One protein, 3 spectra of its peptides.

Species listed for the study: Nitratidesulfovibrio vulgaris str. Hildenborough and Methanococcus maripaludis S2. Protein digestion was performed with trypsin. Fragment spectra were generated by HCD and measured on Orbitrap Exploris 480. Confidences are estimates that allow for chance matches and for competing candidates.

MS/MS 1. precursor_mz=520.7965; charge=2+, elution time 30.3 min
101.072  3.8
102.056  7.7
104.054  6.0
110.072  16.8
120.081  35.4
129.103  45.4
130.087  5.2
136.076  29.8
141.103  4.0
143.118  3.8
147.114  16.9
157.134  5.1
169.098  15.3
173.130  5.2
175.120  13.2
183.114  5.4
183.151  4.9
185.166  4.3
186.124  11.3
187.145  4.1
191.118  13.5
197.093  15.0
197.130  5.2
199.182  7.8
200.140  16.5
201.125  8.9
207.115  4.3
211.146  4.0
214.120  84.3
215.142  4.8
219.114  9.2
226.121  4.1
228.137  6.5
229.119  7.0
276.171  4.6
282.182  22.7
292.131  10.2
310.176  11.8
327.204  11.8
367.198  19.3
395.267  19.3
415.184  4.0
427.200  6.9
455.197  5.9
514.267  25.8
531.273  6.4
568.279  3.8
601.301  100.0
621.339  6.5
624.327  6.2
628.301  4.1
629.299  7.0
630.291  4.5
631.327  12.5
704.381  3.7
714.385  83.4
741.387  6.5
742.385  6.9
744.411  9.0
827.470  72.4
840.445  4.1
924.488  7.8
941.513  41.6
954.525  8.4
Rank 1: VNIISFGYK, near certain, 99%
Fragment assignments:
- imm F, 120.081
- y1-H2O, 129.103
- y1-NH3, 130.087
- imm Y, 136.076
- y1, 147.114
- int IS-CO, 173.130
- int IS-H2O, 183.114
- a2, 186.124
- b2-NH3, 197.093
- int NI-CO, 200.140
- int IS, 201.125
- b2, 214.120
- int NI, 228.137
- int SFG, 292.131
- y2, 310.176
- b3, 327.204
- y3, 367.198
- int SFGY, 455.197
- y4, 514.267
- y5, 601.301
- y6, 714.385
- y7, 827.470
- y8-NH3, 924.488
- y8, 941.513

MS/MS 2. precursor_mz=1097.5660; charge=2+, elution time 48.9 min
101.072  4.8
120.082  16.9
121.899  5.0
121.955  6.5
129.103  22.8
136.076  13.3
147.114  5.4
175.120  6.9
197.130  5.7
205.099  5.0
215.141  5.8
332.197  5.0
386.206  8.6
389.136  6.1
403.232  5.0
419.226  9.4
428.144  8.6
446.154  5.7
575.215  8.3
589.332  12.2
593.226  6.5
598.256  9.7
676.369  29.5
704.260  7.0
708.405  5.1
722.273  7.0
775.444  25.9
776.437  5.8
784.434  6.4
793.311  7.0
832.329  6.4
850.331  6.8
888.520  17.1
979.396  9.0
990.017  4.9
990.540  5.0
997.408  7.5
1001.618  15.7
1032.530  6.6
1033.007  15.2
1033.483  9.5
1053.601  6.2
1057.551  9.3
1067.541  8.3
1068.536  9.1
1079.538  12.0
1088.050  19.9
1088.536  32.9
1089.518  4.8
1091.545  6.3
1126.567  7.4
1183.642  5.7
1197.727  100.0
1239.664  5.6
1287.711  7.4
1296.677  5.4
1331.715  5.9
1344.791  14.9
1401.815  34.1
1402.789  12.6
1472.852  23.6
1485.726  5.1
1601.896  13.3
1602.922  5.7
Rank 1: SADDGFEAGFPVLIVSGLSGAGK, near certain, 99%
Fragment assignments:
- imm F, 120.082
- y1-H2O, 129.103
- y1, 147.114
- int PV, 197.130
- int GF, 205.099
- y4, 332.197
- b4, 389.136
- y5, 419.226
- b5-H2O, 428.144
- b5, 446.154
- b6-H2O, 575.215
- y7, 589.332
- b6, 593.226
- y8, 676.369
- b7-H2O, 704.260
- b7, 722.273
- y9, 775.444
- b8, 793.311
- b9-H2O, 832.329
- b9, 850.331
- y10, 888.520
- b10-H2O, 979.396
- b10, 997.408
- y11, 1001.618
- precursor-H2O 2+, 1088.536
- y13, 1197.727
- y14, 1344.791
- y15, 1401.815
- y16, 1472.852
- y17, 1601.896

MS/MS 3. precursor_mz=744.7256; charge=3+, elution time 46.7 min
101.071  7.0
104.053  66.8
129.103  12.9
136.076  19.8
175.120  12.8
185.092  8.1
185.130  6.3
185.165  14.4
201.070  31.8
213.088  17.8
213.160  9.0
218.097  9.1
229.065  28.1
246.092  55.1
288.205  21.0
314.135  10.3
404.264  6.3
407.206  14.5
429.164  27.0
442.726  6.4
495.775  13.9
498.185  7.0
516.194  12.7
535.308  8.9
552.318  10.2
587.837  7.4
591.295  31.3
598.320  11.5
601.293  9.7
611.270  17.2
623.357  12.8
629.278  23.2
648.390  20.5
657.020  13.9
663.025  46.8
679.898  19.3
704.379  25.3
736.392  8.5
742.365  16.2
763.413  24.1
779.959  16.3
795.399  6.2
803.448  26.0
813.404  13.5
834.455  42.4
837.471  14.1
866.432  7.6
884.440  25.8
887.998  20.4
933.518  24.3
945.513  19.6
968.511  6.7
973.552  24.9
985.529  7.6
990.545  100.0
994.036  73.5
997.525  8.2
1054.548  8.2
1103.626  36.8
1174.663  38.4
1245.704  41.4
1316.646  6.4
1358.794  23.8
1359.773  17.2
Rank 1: VLDAQALEQYQGIVLGMDLR, very likely, 90%
Fragment assignments:
- imm Q, 101.071
- imm M, 104.053
- imm Y, 136.076
- y1, 175.120
- a2, 185.165
- b2, 213.160
- y2, 288.205
- y5, 591.295
- b6, 598.320
- y6, 704.379
- y7, 803.448
- b9, 968.511
- y9, 973.552
- b12, 1316.646

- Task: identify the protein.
  Nucleotide-binding protein DVU_1631 (DVU_1631, Q72BK4, Nitratidesulfovibrio vulgaris).

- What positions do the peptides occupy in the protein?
  SADDGFEAGFPVLIVSGLSGAGK (7-29), VLDAQALEQYQGIVLGMDLR (58-77), VNIISFGYK (183-191).

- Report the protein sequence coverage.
  They cover 52 of 303 residues (17%).